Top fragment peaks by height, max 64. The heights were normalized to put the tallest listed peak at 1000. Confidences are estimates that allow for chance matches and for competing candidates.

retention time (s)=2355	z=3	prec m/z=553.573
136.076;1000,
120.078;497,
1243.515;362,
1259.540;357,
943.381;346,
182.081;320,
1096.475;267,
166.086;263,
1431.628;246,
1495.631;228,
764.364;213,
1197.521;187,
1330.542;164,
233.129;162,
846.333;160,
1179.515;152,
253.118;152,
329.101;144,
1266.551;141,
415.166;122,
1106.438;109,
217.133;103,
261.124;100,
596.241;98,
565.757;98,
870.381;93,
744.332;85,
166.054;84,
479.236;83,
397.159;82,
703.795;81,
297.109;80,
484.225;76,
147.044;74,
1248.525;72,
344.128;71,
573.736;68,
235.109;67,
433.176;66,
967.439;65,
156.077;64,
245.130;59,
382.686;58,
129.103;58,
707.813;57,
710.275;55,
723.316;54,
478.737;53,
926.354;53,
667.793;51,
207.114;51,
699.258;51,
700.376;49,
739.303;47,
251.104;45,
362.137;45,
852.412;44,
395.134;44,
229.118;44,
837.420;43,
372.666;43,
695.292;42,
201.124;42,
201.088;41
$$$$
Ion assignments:
* 166.086 = y1
* 253.118 = y2
* 1495.631 = y12
* 261.124 = b2
* 764.364 = b6
* 382.686 = b6 2+
* 565.757 = b9 2+
* 1259.540 = b10
* 703.795 = b11 2+
* 235.109 = y2-H2O
* 1431.628 = y12-CH4SO
* 739.303 = y12-H2O 2+
* 695.292 = b11-NH3 2+
* 233.129 = a2
* 136.076 = Imm-Y
Matches:
1. YPFEARNHDEM[Oxidation]SF, probability 99%
Mods: oxidation on M11
Molecular formula: C73H99N19O24S
Bonds covered: 7 of 12
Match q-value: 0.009
Order taken from the database: F3-R6, N7-D9

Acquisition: The origin of the sample is Homo sapiens. The sample: strain: C1R.B*35:01; material: B-lymphoblastoid cells; genotype: transfected with HLA-B*35:01; treatment: uninfected; extract: HLA class I peptides immunopurified with W6/32 antibody; fraction: pool 2. The workflow contained no protease digestion step. Instrument used: Q Exactive.